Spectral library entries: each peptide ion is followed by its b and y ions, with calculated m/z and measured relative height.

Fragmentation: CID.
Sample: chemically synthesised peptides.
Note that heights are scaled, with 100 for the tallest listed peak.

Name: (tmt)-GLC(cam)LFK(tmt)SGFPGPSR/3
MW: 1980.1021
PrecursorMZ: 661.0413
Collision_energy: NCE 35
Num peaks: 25
287.192 6 b1
359.204 2 y3
400.276 8 b2
416.225 3 y4
513.278 40 y5
560.306 10 b3
581.333 15 y9(2+)
589.362 38 b6(2+)
632.878 35 b7(2+)
654.867 29 y10(2+)
673.390 12 b4
711.409 9 y11(2+)
717.368 14 y7
734.923 100 b9(2+)
783.449 2 b10(2+)
791.424 23 y12(2+)
804.400 21 y8
811.960 41 b11(2+)
820.459 9 b5
847.966 13 y13(2+)
904.003 33 b13(2+)
1161.658 3 y9
1308.726 2 y10
1321.770 2 b8
1468.839 3 b9

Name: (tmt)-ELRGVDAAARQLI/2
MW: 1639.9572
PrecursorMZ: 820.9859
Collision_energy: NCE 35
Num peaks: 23
359.213 4 b1
450.261 5 b6(2+)
472.297 2 b2
529.346 2 y4
556.817 2 b9(2+)
585.341 5 y11(2+)
600.383 2 y5
628.398 5 b3
634.867 16 b10(2+)
641.883 24 y12(2+)
671.420 2 y6
685.419 3 b4
698.897 10 b11(2+)
742.457 100 y7
755.439 20 b12(2+)
784.488 2 b5
857.484 3 y8
899.515 84 b6
970.552 1 b7
1013.574 9 y10
1041.589 2 b8
1112.626 2 b9
1282.759 1 y12

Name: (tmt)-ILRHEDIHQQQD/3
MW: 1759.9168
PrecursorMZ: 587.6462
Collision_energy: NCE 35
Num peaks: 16
262.103 7 y2
306.723 3 b3(2+)
375.253 3 b4(2+)
390.162 7 y3
439.774 7 b5(2+)
497.288 97 b6(2+)
506.720 43 y8(2+)
518.221 13 y4
553.830 50 b7(2+)
575.250 13 y9(2+)
622.359 100 b8(2+)
655.279 7 y5
686.388 77 b9(2+)
749.498 3 b4
750.418 73 b10(2+)
768.363 13 y6

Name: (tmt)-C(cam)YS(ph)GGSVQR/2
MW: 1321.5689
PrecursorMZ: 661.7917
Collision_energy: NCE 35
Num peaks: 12
303.178 3 y2
390.201 5 b1
402.246 3 y3
489.278 4 y4
546.299 9 y5
553.264 6 b2
603.321 100 y6
770.319 2 y7
777.284 1 b4
834.305 4 b5
933.383 1 y8
1148.464 4 b8

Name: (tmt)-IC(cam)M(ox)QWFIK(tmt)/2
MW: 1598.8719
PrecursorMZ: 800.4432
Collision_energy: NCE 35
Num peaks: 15
343.254 10 b1
376.276 33 y1
489.360 19 y2
503.285 10 b2
629.320 10 y7(2+)
636.428 19 y3
650.320 10 b3
778.379 100 b4
822.508 10 y4
950.566 10 y5
964.458 5 b5
1097.602 5 y6
1111.527 10 b6
1224.611 19 b7
1257.632 10 y7

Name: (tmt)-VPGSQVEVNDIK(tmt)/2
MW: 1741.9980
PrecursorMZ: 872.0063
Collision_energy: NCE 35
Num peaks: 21
329.239 40 b1
376.276 22 y1
426.291 1 b2
483.313 2 b3
489.360 65 y2
570.345 3 b4
604.387 7 y3
707.891 42 y11(2+)
718.430 18 y4
817.498 17 y5
926.514 19 b7
946.541 19 y6
1025.583 6 b8
1045.609 10 y7
1139.626 3 b9
1173.668 2 y8
1254.653 41 b10
1260.700 3 y9
1317.721 2 y10
1367.737 10 b11
1414.774 100 y11

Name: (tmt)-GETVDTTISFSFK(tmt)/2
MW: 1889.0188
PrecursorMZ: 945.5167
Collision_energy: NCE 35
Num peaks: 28
287.192 6 b1
376.276 50 y1
416.234 15 b2
517.282 15 b3
523.344 13 y2
529.808 2 y7(2+)
610.376 25 y3
616.350 15 b4
637.845 4 y9(2+)
687.379 4 y10(2+)
731.377 100 b5
757.445 25 y4
802.424 7 y12(2+)
832.425 16 b6
844.477 65 y5
933.473 26 b7
957.561 15 y6
1046.557 22 b8
1058.608 21 y7
1133.589 17 b9
1159.656 88 y8
1274.683 29 y9
1280.657 5 b10
1367.689 9 b11
1373.751 6 y10
1474.799 16 y11
1514.758 19 b12
1603.842 2 y12

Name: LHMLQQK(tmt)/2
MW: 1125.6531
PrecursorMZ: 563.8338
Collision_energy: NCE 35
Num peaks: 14
248.141 3 b4(2+)
251.150 58 b2
373.242 1 y4(2+)
376.276 39 y1
382.191 53 b3
438.762 5 y5(2+)
495.275 26 b4
504.334 45 y2
507.292 40 y6(2+)
623.333 27 b5
632.393 53 y3
745.477 56 y4
751.392 19 b6
876.517 100 y5

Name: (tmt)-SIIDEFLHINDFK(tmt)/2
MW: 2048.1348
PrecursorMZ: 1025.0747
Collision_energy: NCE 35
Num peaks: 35
317.202 4 b1
376.276 83 y1
430.286 10 b2
501.782 4 y6(2+)
523.344 41 y2
543.370 17 b3
592.829 6 b8(2+)
631.858 4 y8(2+)
638.371 5 y3
649.371 1 b9(2+)
658.397 64 b4
696.380 8 y9(2+)
706.393 2 b10(2+)
752.414 48 y4
753.893 16 y10(2+)
763.906 9 b11(2+)
787.440 37 b5
810.435 3 y11(2+)
837.440 7 b12(2+)
865.498 43 y5
866.977 28 y12(2+)
934.508 33 b6
1002.557 100 y6
1047.592 54 b7
1115.641 26 y7
1184.651 37 b8
1262.709 13 y8
1297.735 20 b9
1391.752 42 y9
1411.778 10 b10
1506.779 14 y10
1526.805 32 b11
1619.863 6 y11
1673.874 15 b12
1732.947 3 y12

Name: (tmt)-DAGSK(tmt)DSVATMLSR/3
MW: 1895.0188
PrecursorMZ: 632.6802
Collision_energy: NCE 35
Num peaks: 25
188.121 1 y3(2+)
345.197 18 b1
375.235 2 y3
416.234 5 b2
459.276 8 b5(2+)
473.256 6 b3
490.247 1 y9(2+)
506.276 3 y4
516.790 100 b6(2+)
560.288 20 b4
607.323 10 y5
609.840 26 b8(2+)
645.359 21 b9(2+)
668.876 5 y10(2+)
678.360 11 y6
695.883 36 b10(2+)
712.392 5 y11(2+)
740.903 14 y12(2+)
761.403 36 b11(2+)
776.422 76 y13(2+)
777.429 21 y7
817.945 22 b12(2+)
861.461 49 b13(2+)
864.461 57 y8
979.488 4 y9

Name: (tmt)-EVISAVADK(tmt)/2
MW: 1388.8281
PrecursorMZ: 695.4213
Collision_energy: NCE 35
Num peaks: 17
331.208 10 y4(2+)
359.213 34 b1
376.276 100 y1
458.281 41 b2
491.303 15 y2
562.340 30 y3
571.365 39 b3
658.397 22 b4
661.408 23 y4
729.434 23 b5
732.445 15 y5
819.477 46 y6
828.503 27 b6
899.540 15 b7
932.561 32 y7
1014.567 72 b8
1031.630 21 y8

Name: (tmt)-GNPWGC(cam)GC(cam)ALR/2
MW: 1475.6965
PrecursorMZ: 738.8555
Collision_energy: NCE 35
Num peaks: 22
287.192 24 b1
288.203 4 y2
288.650 2 y5(2+)
359.240 5 y3
401.235 77 b2
490.215 2 y8(2+)
498.287 15 b3
519.271 3 y4
538.742 4 y9(2+)
576.292 14 y5
595.763 3 y10(2+)
684.367 66 b4
741.388 5 b5
793.344 39 y7
901.419 19 b6
958.440 9 b7
979.424 13 y8
1076.476 100 y9
1118.471 13 b8
1189.508 21 b9
1190.519 35 y10
1302.592 28 b10

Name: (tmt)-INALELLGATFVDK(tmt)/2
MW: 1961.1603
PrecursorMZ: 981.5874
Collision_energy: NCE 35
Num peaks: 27
343.254 11 b1
376.276 72 y1
457.297 20 b2
491.303 20 y2
528.334 30 b3
590.371 15 y3
641.418 37 b4
737.440 27 y4
753.442 2 y12(2+)
770.461 98 b5
838.487 41 y5
883.545 100 b6
909.524 29 y6
966.546 90 y7
996.629 73 b7
1053.651 36 b8
1079.630 54 y8
1124.688 36 b9
1192.714 43 y9
1225.735 17 b10
1321.756 32 y10
1372.804 2 b11
1434.841 17 y11
1471.872 14 b12
1505.878 10 y12
1586.899 53 b13
1619.921 24 y13